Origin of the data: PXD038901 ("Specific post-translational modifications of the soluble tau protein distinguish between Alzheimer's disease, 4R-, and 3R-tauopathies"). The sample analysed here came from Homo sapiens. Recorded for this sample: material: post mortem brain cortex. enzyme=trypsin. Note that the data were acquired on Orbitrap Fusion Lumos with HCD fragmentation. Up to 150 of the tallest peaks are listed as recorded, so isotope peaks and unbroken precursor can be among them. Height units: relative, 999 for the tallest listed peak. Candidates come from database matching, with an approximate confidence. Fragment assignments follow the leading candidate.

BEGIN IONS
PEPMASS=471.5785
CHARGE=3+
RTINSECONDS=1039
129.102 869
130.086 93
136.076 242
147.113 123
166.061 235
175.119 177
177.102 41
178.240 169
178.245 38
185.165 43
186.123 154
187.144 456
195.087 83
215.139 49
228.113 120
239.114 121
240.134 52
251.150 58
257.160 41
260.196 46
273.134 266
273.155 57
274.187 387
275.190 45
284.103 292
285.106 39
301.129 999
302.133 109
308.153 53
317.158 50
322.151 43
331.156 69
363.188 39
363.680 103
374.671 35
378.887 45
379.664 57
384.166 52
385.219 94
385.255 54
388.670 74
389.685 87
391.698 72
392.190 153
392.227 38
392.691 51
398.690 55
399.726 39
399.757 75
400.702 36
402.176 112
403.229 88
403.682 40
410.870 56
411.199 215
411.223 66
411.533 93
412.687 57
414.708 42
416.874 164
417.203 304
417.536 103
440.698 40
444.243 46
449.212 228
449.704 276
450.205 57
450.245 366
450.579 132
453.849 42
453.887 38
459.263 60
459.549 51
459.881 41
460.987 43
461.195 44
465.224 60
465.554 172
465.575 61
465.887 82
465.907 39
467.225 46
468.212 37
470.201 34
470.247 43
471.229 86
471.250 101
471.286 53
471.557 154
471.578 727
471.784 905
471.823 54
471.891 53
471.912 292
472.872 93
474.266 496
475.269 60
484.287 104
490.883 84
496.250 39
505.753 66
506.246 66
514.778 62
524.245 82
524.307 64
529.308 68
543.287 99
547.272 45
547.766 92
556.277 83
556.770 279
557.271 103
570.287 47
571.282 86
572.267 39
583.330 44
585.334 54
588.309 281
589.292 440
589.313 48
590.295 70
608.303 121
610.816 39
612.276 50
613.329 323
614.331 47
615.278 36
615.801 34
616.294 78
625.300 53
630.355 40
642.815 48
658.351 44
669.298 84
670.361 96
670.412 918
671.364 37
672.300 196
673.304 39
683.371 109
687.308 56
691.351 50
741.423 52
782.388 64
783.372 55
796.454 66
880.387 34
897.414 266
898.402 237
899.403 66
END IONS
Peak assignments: 147.113 is y1, 468.212 is y4, 615.278 is y5, 672.300 is y6, 400.702 is y7++, 465.224 is y8++, 572.267 is y10++, 385.219 is b3, 484.287 is b4, 613.329 is b5, 741.423 is b6, 399.726 is b7++, 129.102 is y1-H2O, 130.086 is y1-NH3, 608.303 is y6-CH4SO, 782.388 is y7-H2O, 783.372 is y7-NH3, 391.698 is y7-H2O++, 392.190 is y7-NH3++, 505.753 is y9-H2O++, 506.246 is y9-NH3++, 625.300 is b11-NH3++, 585.334 is a5, 450.245 is parent-CH4SO+++, 465.575 is parent-H2O+++, 471.578 is parent+++, 392.691 is y7-NH3++ 13C, 450.579 is parent-CH4SO+++ 13C, 465.907 is parent-H2O+++ 13C, 614.331 is b5 13C, 673.304 is y6 13C
Suggested sequence: LRDVEKGFM[Oxidation]SSK - 0.90
Molecular formula: C60H101N17O20S
Share of listed intensity explained: 22%
Organism: Homo sapiens
Observed mass: 1411.714 Da
Order taken from the database: L1-R2, M9-S11
Looks chimeric with: SGKPAELLK [z=2] - 260.196 is y2, 273.155 is b3, 570.287 is b6, 670.412 is y6, 683.371 is b7, 796.454 is b8